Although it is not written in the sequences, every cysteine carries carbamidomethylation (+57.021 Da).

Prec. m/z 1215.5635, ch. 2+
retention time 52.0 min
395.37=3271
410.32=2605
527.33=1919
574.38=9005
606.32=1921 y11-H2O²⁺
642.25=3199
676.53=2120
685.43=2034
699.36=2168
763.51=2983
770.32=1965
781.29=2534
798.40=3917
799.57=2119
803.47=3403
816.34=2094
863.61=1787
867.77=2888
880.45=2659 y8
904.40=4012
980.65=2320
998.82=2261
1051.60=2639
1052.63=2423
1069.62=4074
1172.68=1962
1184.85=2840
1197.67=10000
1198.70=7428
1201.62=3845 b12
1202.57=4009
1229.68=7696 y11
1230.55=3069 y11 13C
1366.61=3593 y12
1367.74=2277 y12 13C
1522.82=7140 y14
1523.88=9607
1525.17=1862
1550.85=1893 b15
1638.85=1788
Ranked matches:
  TGTVSFTVDGVHPHDAMSIMDGR (60%)

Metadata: Sample organism: Cutibacterium granulosum DSM 20700. The protease here was trypsin. Fragmentation by CID; spectra measured on Orbitrap Fusion Lumos. Expect fragment mass errors of up to 0.5 m/z.